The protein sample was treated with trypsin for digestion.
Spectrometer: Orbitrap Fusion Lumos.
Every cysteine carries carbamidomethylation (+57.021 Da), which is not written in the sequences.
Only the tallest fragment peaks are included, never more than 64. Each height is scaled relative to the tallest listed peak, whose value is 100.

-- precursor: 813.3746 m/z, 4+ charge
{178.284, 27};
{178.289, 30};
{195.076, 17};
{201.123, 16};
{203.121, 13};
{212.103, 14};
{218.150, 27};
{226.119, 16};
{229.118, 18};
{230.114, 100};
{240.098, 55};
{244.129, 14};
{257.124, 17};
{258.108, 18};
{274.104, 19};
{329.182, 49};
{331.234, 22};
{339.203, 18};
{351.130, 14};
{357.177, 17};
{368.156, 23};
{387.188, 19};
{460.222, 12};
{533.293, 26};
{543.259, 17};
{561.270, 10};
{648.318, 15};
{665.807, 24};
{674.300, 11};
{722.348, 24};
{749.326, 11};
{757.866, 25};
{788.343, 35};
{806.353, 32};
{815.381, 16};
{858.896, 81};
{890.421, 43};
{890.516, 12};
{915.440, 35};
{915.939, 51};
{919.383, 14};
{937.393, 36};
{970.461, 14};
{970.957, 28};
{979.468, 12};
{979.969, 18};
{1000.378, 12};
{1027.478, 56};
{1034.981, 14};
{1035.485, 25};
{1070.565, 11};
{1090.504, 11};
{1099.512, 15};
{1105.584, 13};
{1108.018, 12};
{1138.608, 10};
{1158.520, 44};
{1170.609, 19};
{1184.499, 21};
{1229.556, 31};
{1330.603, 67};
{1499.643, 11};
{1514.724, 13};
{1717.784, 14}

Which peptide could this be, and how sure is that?
TQVMTMGGMVEQQLSDAITAMHNQDSDLAK
Confidence: 0.99
Other contenders: -

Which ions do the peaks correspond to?
mz,ion
218.150,y2
331.234,y3
533.293,y5
648.318,y6
890.421,y8
1027.478,y9
1158.520,y10
1229.556,y11
1330.603,y12
665.807,y12++
722.348,y13++
1514.724,y14
757.866,y14++
815.381,y15++
858.896,y16++
915.440,y17++
979.468,y18++
1108.018,y20++
230.114,b2
329.182,b3
460.222,b4
561.270,b5
749.326,b7
806.353,b8
937.393,b9
201.123,y2-NH3
970.461,y18-H2O++
970.957,y18-NH3++
1034.981,y19-NH3++
1099.512,y20-NH3++
212.103,b2-H2O
543.259,b5-H2O
674.300,b6-H2O
788.343,b8-H2O
919.383,b9-H2O
229.118,int(VE)
240.098,int(EQ-H2O)
257.124,int(QQ)
258.108,int(EQ)
274.104,int(SDA)
357.177,int(VEQ)
387.188,int(LSDA)
915.939,y17++ 13C
979.969,y18++ 13C
1035.485,y19-NH3++ 13C

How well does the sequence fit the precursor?
-2.5 ppm, based on a calculated m/z of 813.3766.

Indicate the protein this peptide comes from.
Phosphate-specific transport system accessory protein PhoU (phoU, P0A9K7), residues 23 to 52.

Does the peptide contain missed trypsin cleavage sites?
None present.

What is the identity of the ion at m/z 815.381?
The annotation at m/z 815.381 is y15++, which stands for the last 15 residues (DAITAMHNQDSDLAK), charge 2+.